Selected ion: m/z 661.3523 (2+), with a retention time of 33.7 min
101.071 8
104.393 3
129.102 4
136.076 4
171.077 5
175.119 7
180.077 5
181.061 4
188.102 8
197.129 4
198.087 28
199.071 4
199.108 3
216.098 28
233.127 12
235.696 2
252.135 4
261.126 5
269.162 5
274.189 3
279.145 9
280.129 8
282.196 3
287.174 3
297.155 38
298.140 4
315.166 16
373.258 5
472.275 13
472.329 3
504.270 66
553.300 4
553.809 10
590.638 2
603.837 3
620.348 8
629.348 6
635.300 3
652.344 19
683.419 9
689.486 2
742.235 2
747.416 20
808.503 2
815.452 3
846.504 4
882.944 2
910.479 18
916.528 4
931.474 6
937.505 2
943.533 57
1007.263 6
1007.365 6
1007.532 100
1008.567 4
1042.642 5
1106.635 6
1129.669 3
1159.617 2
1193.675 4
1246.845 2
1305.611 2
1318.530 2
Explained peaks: 101.071 a1; 136.076 Y immonium; 175.119 y1; 188.102 a2; 197.129 internal VP; 198.087 b2-H2O; 199.071 b2-NH3; 216.098 b2; 233.127 internal PY-CO; 261.126 internal PY; 274.189 y2; 287.174 a3; 297.155 b3-H2O; 298.140 b3-NH3; 315.166 b3; 373.258 y3; 472.275 y9-CH4SO^2; 472.329 y4; 504.270 y9^2; 553.809 y10^2; 629.348 parent-CH4SO^2; 652.344 parent-H2O^2; 683.419 y7-CH4SO; 747.416 y7; 910.479 y8; 943.533 y9-CH4SO; 1007.532 y9
Assignment: QSVPYGM(ox)AVVVR
Confidence: confident, 99%
Mods: oxidation on M7
Elemental formula: C58H96N16O17S
Monoisotopic mass: 1320.6860 Da
Mass error: +3.1 ppm
From protein: Junctophilin-2 (JPH2, Q9BR39)
Location: 145-156
Organism: Homo sapiens
Observed mass: 1320.690 Da
Order not fixed by the main ion series: Q1-S2, G6-A8

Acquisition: Sample species: Homo sapiens. Proteolysis was carried out with trypsin. Dissociation method: HCD.